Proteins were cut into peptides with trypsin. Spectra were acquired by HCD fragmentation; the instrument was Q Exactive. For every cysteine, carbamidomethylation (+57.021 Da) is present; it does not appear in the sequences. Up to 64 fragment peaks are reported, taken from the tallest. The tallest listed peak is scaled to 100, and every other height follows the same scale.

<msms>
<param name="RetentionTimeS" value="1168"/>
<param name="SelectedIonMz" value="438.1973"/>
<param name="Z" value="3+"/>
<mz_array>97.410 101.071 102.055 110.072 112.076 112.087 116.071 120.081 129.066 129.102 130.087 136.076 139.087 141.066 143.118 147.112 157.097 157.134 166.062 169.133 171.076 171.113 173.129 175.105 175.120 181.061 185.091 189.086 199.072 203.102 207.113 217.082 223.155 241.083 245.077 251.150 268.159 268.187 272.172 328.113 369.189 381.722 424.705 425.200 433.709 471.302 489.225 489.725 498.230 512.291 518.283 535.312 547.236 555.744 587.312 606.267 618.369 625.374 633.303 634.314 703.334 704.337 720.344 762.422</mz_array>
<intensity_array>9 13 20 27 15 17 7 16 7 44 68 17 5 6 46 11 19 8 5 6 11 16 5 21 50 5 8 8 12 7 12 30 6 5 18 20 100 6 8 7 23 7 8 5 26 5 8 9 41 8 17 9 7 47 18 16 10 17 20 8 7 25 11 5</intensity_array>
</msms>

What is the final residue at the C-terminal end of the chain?
Arginine [R].

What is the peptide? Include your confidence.
TTDEESDGFRR (confidence 99%)

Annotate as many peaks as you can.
{"y4++": 268.159, "y1": 175.120, "y9++": 555.744, "y8++": 498.230, "internal-TD": 217.082, "y7++": 433.709, "y6++": 369.189, "a2": 175.105, "immonium E": 102.055, "internal-DE": 245.077, "immonium R-NH3": 112.087, "y4-NH3": 518.283, "immonium F": 120.081, "y10++": 606.267, "internal-TD-H2O": 199.072, "y6-NH3": 720.344, "y8-H2O++ iso1": 489.725, "y4": 535.312, "b2-H2O": 185.091, "y7-H2O++": 424.705, "y8-H2O++": 489.225, "internal-TD-CO": 189.086, "b2": 203.102, "y9-NH3++": 547.236, "y7-NH3++": 425.200}

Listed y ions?
y1, y4, y6, y7, y8, y9 and y10.

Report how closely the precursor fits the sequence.
With a calculated m/z of 438.1970, the error comes to +0.7 ppm.